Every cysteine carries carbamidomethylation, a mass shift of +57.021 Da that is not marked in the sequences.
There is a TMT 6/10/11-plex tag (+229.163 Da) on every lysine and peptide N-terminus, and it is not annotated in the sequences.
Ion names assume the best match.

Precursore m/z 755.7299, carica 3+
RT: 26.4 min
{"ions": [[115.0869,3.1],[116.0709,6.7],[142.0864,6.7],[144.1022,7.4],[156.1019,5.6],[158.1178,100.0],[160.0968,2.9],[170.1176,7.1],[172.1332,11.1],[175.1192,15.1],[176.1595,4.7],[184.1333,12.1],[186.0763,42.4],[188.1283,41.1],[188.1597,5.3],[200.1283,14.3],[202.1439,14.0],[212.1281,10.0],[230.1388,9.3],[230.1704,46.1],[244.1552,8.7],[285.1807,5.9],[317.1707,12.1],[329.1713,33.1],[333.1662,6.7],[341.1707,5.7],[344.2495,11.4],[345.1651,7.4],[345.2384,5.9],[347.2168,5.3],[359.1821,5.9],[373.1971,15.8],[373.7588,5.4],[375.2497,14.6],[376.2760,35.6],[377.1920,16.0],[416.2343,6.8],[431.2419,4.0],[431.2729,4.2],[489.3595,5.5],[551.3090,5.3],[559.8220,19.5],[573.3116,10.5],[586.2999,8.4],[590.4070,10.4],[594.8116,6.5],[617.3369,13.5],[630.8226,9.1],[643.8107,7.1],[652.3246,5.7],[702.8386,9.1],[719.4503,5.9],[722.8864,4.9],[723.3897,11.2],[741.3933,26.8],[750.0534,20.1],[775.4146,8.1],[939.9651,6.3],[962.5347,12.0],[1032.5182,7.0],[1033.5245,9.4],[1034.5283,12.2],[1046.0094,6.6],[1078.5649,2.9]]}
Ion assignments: y1 +K 376.2760 | y2 +I 489.3595 | y3 +T 590.4070 | y4 +E 719.4503 | y6 +NE 962.5347 | y15^2+ 939.9651 | b9^2+ 594.8116 | b10^2+ +D 652.3246 | y5-NH3^2+ 416.2343 | b4-NH3^2+ 329.1713 | b9-NH3^2+ 586.2999 | b10-NH3^2+ 643.8107 | prec-NH3^3+ 750.0534 | intact tag 230.1704
Hits:
* R[Deamidated]GETSGRVDDNEETIK 75%
* RGETSGR[Deamidated]VDDNEETIK 5%
* none of these 20%
Protein: Adenylate kinase isoenzyme 1 (Ak1, Q9R0Y5)
Protein positions: 132-147
Protein's organism: Mus musculus

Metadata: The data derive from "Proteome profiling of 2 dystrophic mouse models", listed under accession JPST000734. The material is from Mus musculus. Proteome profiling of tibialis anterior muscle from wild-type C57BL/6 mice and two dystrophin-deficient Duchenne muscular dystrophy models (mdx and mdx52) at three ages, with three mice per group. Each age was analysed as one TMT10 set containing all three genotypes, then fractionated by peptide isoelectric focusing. Recorded for this sample: strain: C57BL/6 background; material: tibialis anterior muscle; health: mixed: healthy and Duchenne muscular dystrophy models; time: 16 weeks of age; multiplexed genotypes: wild type, mdx, mdx52 (3 mice each); fraction: IEF fraction 29. The peptides result from digestion with trypsin. The instrument was Q Exactive, and the fragmentation method was HCD.